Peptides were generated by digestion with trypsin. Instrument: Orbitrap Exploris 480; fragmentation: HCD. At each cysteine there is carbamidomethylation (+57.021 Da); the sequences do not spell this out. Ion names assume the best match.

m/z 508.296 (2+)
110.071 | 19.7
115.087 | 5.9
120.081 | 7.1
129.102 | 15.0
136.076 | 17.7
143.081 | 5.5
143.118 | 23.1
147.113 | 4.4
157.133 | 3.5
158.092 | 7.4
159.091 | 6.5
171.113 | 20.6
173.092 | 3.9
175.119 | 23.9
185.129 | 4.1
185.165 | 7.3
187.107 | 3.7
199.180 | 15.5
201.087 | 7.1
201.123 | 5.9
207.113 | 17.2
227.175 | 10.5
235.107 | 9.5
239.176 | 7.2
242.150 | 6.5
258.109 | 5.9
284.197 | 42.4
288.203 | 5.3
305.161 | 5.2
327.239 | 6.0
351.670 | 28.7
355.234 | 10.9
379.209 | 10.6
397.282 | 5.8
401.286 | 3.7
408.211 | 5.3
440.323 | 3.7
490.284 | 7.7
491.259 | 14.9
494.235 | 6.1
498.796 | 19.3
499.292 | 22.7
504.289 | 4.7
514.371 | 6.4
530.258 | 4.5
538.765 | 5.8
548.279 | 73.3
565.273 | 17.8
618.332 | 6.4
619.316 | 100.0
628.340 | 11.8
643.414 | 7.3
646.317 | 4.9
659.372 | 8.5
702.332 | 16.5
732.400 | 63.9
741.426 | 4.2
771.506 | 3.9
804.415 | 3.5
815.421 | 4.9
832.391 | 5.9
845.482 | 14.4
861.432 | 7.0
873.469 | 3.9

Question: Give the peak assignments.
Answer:
619.32 → y7
548.28 → y6
732.40 → y8
284.20 → b3
175.12 → y1
143.12 → a2
499.29 → p-H2O^2
171.11 → b2
199.18 → II-CO internal
491.26 → y5
845.48 → y9
355.23 → ILAG internal
227.18 → II internal
158.09 → y1-NH3
242.15 → LAG internal
397.28 → b4
185.13 → LA internal
173.09 → AT internal
157.13 → LA-CO internal

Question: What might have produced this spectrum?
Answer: GIILAGGSATR
P(correct): 0.99
Likely interfering peptide: AYLVNTGWNGSGKR [z=3] - b2 235.11, y5 504.29, y6 618.33, y7 804.42, y8 861.43